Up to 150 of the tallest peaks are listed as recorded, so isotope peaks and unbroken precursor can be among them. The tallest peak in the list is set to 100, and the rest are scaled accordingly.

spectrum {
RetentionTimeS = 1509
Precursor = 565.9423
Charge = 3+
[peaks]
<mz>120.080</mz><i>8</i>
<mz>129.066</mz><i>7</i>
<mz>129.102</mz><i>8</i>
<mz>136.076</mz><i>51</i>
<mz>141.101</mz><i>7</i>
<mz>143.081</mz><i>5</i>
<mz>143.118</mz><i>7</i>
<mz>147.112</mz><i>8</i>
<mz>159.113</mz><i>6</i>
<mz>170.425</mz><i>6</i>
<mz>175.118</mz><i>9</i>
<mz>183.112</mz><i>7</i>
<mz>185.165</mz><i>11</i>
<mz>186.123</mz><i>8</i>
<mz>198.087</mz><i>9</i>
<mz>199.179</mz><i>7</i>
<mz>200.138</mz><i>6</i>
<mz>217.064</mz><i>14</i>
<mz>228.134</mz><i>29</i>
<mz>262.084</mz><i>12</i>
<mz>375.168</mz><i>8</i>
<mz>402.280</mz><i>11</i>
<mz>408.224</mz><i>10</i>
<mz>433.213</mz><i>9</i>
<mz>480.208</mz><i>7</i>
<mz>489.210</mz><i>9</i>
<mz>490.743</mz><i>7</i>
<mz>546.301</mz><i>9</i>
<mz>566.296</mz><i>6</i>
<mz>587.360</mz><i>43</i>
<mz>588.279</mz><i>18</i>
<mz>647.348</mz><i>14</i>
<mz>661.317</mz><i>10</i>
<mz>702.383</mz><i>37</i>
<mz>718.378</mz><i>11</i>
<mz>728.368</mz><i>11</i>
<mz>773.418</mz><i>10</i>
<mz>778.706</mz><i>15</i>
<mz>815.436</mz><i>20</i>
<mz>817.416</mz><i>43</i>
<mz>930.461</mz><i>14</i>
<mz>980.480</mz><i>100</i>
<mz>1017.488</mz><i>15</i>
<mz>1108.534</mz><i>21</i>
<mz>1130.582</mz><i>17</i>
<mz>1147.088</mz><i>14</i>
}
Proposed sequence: M[Oxidation]NINVQYDDGQVRK
Certainty: very strong
Monoisotopic mass: 1694.8046 Da; Intensity explained: 59%; Backbone bonds with an ion: 10 of 13; Source protein: PiggyBac transposable element-derived protein domain-containing protein (GSPATT00016627001, A0DFJ7); Position in protein: 85-98; Species: Paramecium tetraurelia; Residues whose order the peaks leave open: M1-N2, G10-Q11, V12-R13
Ions assigned:
mz,ion
129.102,y1-18
136.076,Imm-Y
147.112,y1
198.087,b2-64
200.138,internal NI-28
228.134,internal NI
262.084,b2
375.168,b3
402.280,y3
489.210,b4
490.743,y8^2
587.360,y5
588.279,b5
702.383,y6
817.416,y7
980.480,y8
1108.534,y9

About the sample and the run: Sample origin: Paramecium tetraurelia. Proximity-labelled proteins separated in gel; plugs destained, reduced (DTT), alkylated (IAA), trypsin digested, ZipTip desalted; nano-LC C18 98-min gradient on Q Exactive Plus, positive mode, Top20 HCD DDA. Digested with trypsin.